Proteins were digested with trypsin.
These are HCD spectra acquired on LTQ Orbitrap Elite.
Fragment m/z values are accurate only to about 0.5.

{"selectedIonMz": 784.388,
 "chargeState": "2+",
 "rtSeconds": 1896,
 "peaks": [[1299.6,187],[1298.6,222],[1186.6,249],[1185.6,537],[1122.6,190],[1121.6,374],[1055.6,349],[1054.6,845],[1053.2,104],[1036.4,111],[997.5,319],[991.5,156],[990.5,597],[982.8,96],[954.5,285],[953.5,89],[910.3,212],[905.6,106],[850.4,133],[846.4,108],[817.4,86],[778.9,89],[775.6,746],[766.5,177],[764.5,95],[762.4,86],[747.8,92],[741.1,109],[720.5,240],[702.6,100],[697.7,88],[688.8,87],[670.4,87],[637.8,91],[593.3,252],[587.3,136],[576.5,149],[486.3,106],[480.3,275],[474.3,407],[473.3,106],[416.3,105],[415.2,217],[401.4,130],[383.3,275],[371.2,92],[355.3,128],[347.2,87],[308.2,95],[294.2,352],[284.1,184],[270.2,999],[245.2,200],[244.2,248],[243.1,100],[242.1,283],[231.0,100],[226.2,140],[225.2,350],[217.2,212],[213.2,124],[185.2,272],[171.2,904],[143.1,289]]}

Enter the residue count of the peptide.
A total of 15 residues.

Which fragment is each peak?
y2 = 294.2 | y4 = 480.3 | y8 = 910.3 | y9 = 997.5 | y10 = 1054.6 | y11 = 1185.6 | y12 = 1298.6 | b2 = 171.2 | b3 = 270.2 | b4 = 383.3 | a2 = 143.1 | a4 = 355.3 | a5 = 486.3 | y5 or y11^2+ = 593.3 | prec-18^2+ = 775.6 | y10 iso1 = 1055.6 | y11 iso1 = 1186.6 | y12 iso1 = 1299.6

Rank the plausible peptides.
VAVIMGSDSDLSVM[Oxidation]K
Confidence in the match: confident, 99%

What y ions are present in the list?
y2, y4, y8, y9, y10, y11 and y12.

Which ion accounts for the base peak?
The m/z 270.2 peak is b3, meaning the first 3 residues (VAV), charge 1+.